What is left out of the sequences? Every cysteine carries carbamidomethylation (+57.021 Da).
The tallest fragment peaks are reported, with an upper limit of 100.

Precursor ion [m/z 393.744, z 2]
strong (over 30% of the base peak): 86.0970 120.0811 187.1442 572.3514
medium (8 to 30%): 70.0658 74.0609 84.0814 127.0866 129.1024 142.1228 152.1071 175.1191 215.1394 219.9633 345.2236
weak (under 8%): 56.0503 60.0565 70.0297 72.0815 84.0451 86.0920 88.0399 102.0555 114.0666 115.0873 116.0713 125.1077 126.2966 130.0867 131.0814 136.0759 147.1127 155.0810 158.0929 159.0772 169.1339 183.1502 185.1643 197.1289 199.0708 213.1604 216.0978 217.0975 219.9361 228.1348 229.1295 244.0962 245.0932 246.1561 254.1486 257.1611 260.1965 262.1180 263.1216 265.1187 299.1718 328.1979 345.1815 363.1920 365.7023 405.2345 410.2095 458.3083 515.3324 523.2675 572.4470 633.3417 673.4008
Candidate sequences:
1. LTGGLAVR	almost certain
PTMs: none
Share of listed intensity explained: 50%
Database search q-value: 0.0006
Observed mass: 785.473 Da
Stretches of unproven order: A6-V7
Matched peaks: 72.08: imm. V; 74.06: imm. T; 86.10: imm. L/I; 131.08: int(TG-CO); 158.09: y1-NH3+; 159.08: int(TG); 175.12: y1+; 187.14: a2+; 197.13: b2-H2O+; 215.14: b2+; 216.10: int(TGG); 228.13: int(GGL); 254.15: b3-H2O+; 257.16: y2-NH3+; 299.17: int(GGLA); 328.20: y3-NH3+; 345.22: y3+; 458.31: y4+; 515.33: y5+; 572.35: y6+; 673.40: y7+

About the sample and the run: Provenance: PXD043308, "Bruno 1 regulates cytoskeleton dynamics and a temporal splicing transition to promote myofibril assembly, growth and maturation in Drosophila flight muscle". Organism(s): Drosophila melanogaster. The proteins underwent trypsin digestion. MS instrument: Q Exactive HF | fragmentation: HCD.